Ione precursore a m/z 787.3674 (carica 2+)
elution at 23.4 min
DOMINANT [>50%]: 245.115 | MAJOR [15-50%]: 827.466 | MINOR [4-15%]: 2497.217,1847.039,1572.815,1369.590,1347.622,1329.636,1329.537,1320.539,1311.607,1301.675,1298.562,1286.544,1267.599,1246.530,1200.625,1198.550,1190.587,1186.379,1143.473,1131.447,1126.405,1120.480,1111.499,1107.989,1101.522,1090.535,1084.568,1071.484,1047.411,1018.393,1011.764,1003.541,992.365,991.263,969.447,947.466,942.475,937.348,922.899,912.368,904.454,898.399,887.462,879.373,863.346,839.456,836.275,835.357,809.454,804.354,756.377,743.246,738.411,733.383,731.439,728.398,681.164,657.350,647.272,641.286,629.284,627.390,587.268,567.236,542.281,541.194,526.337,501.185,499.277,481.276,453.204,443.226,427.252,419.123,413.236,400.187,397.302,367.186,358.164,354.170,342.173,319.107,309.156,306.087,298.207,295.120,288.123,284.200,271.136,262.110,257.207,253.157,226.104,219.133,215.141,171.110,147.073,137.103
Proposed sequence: VALLEETADEEEPE (firm)
Modified residues: none; Calculated monoisotopic mass: 1572.7043 Da; Precursor mass error: +10.1 ppm; Intensity explained: 28%; Cleavages seen: 7 of 13; Protein match: E3 ubiquitin-protein ligase TRIM32 (TRIM32, Q13049); Protein positions: 251-264; Species: Homo sapiens
Identified fragments:
  171.110 b2
  245.115 y2
  284.200 b3
  288.123 internal TAD
  427.252 internal ALLE
  526.337 b5
  738.411 b7-H2O
  809.454 b8-H2O
  827.466 b8
  942.475 b9
  1071.484 b10
  1311.607 b12-H2O
  1329.636 b12

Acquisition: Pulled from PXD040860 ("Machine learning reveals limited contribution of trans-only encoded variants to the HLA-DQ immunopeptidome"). The specimen is from Homo sapiens. The sample: run type: fraction series; strain: IHW09063; material: HLA-homozygous B lymphoblastoid cells; medium: RPMI with 15% fetal bovine serum and sodium pyruvate; extract: HLA-DQ-bound peptides (SPVL3 antibody affinity eluate); fraction: RP-HPLC fraction 20. Prep note: protease digestion skipped. Data acquired on TripleTOF 5600.